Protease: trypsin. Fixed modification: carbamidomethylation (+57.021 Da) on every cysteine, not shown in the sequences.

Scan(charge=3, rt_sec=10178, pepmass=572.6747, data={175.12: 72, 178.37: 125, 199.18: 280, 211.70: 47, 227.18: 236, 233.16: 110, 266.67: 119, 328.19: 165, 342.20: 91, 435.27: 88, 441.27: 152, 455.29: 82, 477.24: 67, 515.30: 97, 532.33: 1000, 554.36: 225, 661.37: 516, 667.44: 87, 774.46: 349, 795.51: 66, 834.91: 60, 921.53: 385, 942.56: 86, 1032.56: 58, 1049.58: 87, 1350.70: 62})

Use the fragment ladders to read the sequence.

The precursor m/z of 572.6747 at charge 3+ translates to a neutral mass of 1715.002 Da.

Series: y; read from: C-terminus; start: water plus a proton (19.018):
y1 175.12: +156.10 = R
y3 435.27: +260.15 = a mass that would fit F + L/I
y4 532.33: +97.06 = P
y5 661.37: +129.04 = E
y6 774.46: +113.09 = L/I
y7 921.53: +147.07 = F
y8 1049.58: +128.05 = Q
The whole peptide (MH+) lies 666.43 above the last y ion, matching an unassigned stretch

In the b series, reading runs from the N-terminus and begins at a proton (1.007):
b2 227.18: +226.17 = a gap consistent with L/I + L/I
b4 441.27: +214.09 = a mass that would fit D + V
b5 554.36: +113.09 = L/I
b6 667.44: +113.08 = L/I
b7 795.51: +128.07 = Q
b8 942.56: +147.05 = F

Combined: [226.17][214.09]LLQFLEP[260.15]R. These steps give only the mass of each gap. Mass does not tell L from I, so L stands for either.

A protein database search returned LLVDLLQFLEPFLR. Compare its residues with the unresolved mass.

- LL: calculated 226.168, observed 226.17
- VD: calculated 214.095, observed 214.09
- FL: calculated 260.152, observed 260.15
Calculated mass 1715.002 Da; observed 1715.002 Da.

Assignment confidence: 0.99
Annotation: 532.33 is y4 | 661.37 is y5 | 921.53 is y7 | 774.46 is y6 | 199.18 is a2 | 227.18 is b2 | 554.36 is b5 | 328.19 is internal-LVD | 441.27 is b4 | 266.67 is y4(2+) | 515.30 is y4-NH3 | 342.20 is internal-DLL | 435.27 is y3 | 667.44 is b6 | 1049.58 is y8 | 942.56 is b8 | 175.12 is y1 | 795.51 is b7 | 1032.56 is y8-NH3